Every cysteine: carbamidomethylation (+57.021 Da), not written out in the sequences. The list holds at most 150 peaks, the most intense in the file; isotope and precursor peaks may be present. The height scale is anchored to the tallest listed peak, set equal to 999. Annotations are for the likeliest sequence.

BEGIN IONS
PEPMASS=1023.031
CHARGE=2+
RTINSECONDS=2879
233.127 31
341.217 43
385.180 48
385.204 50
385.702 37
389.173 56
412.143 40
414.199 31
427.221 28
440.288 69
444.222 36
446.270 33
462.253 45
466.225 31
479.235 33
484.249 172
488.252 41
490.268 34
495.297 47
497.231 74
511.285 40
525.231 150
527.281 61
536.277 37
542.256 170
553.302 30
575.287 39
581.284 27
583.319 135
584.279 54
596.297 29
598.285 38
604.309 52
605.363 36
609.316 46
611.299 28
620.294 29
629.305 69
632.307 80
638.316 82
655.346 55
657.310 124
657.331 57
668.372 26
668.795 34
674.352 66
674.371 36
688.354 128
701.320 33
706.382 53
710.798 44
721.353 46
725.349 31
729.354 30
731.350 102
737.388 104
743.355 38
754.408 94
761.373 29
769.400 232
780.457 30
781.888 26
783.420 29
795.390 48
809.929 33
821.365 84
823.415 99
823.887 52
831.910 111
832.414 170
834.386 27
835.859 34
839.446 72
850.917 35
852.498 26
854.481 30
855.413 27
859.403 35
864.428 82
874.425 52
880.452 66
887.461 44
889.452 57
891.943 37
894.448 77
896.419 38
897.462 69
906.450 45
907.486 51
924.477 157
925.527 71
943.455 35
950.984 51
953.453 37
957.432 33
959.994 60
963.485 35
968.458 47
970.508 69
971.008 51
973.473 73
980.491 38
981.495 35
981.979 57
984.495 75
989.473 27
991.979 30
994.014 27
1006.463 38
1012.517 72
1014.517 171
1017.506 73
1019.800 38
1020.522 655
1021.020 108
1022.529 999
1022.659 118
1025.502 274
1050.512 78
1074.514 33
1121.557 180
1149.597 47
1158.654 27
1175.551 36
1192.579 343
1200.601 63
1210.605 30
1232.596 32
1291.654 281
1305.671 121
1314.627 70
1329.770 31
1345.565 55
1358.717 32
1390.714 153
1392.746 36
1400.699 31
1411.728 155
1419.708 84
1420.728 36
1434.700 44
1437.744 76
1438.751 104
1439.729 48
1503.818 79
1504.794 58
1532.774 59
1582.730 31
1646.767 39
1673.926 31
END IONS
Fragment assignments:
341.217 → internal VVAA
412.143 → b4-NH3
414.199 → internal NEGI
427.221 → internal PESL
462.253 → y4
525.231 → b5-NH3
542.256 → b5
638.316 → b6-NH3
655.346 → b6
688.354 → y6
737.388 → b7-NH3
754.408 → b7
907.486 → b9-NH3
1014.517 → precursor-NH3^2
1050.512 → y9
1121.557 → y10
1175.551 → y11-NH3
1192.579 → y11
1291.654 → y12
1390.714 → y13
1437.744 → b14-NH3
1438.751 → b14-NH3+i
1503.818 → y14
1673.926 → y16
Top hit: QNEGIIVVAATNFPESLDK
Confidence: highly likely
Modified residues: none
Calculated mass: 2044.0477 Da
Intensity explained: 23%
Bond coverage: 9 of 18

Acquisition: Taxon: Arabidopsis thaliana. Cleavage enzyme: trypsin. Instrument for these spectra: maXis.